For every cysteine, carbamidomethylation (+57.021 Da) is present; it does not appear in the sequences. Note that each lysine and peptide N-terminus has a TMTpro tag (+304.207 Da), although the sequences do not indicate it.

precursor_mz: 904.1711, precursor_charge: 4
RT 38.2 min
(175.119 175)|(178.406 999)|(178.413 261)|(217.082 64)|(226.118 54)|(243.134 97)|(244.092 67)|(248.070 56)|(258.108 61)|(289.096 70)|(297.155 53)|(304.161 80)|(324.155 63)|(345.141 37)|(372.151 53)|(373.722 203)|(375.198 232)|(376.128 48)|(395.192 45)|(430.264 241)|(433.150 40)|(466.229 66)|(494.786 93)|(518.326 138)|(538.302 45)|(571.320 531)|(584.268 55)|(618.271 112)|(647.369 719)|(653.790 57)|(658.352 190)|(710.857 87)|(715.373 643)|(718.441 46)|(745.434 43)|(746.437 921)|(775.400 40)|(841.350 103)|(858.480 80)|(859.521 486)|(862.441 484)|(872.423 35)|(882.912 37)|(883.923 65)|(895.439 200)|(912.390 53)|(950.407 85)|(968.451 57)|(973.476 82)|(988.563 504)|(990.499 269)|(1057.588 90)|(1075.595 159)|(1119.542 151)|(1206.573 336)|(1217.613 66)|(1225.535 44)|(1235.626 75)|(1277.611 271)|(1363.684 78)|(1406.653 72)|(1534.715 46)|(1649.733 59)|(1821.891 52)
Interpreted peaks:
175.12: y1
217.08: int ES
243.13: int LE
244.09: int QD
248.07: int SC
258.11: int QE
289.10: int CQ
304.16: y2
345.14: int SEQ
372.15: int QDQ
375.20: y3
376.13: int SCQ
433.15: int SCQG
518.33: b3
571.32: y5
647.37: b4
658.35: y6
715.37: y7
718.44: a5
746.44: b5
859.52: b6
862.44: y8
973.48: y9-NH3
988.56: b7
990.50: y9
1057.59: b8-H2O
1075.60: b8
1119.54: y10
1206.57: y11
1217.61: b9-H2O
1235.63: b9
1277.61: y12
1363.68: b10
1406.65: y13
1534.72: y14
1649.73: y15
Possible peptides: {"GGVEVLESCQGSSNGAQDQEASEQFGSPVAER": "99%"}
Mods: only the fixed ones | Formula: C141[13C]7H234N42[15N]2O59S | Bond coverage: 22 of 31 | Source protein: RNA N(6)-adenosine-methyltransferase METTL16 (METTL16, Q86W50) | Organism: Homo sapiens | Neutral mass: 3612.655 Da

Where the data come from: Derived from Homo sapiens. Sample details: strain: HCT116; material: cell lysate; extract: soluble fraction after 48-58 °C heat gradient; multiplexed treatments: water control, O-acetyl-ADP-ribose, ADP-ribose, nicotinamide, NAD, AMP (1 mM each). The digestion used trypsin. Instrument = Orbitrap Fusion Lumos; fragmentation = HCD.